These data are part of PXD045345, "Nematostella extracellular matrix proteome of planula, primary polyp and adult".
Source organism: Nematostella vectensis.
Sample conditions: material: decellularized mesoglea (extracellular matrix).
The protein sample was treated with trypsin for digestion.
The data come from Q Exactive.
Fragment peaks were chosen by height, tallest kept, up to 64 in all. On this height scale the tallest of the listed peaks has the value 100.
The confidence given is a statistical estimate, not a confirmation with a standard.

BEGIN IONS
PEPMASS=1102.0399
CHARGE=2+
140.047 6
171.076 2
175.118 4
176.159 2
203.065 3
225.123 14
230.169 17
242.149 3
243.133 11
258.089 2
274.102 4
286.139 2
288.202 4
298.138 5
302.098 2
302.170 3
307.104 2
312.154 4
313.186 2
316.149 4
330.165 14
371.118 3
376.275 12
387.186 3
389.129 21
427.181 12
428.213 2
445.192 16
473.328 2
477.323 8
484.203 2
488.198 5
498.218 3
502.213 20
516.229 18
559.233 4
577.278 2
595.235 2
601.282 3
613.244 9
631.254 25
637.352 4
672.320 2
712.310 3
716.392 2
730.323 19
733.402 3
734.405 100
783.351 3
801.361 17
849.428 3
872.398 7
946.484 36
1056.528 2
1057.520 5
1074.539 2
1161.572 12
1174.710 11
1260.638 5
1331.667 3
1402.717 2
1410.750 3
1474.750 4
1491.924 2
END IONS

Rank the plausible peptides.
[Acetyl]-SLSDADVAAAVSQPDPC[Carbamidomethyl]TK[TMT6plex]
Certainty: confident, 99%
Alternative assignments: n/a

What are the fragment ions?
int SD = 203.07, b2-H2O = 225.12, tag ion = 230.17, int VAA = 242.15, b2 = 243.13, int PC[Carbamidomethyl] = 258.09, int SDA = 274.10, int ADV = 286.14, int LSD-H2O = 298.14, int DAD = 302.10, a3 = 302.17, b3-H2O = 312.15, int VAAA = 313.19, int LSD = 316.15, b3 = 330.17, y1 = 376.28, int LSDA = 387.19, int SDAD = 389.13, b4-H2O = 427.18, b4 = 445.19, y2 = 477.32, b5-H2O = 498.22, b5 = 516.23, b6-H2O = 613.24, b6 = 631.25, y3 = 637.35, b7-H2O = 712.31, y4-H2O = 716.39, b7 = 730.32, y4 = 734.41, b8-H2O = 783.35, b8 = 801.36, y5 = 849.43, b9 = 872.40, y6 = 946.48, y7-H2O = 1056.53, y7-NH3 = 1057.52, y7 = 1074.54, y8 = 1161.57, y9 = 1260.64, y10 = 1331.67, y11 = 1402.72

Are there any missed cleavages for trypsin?
None present.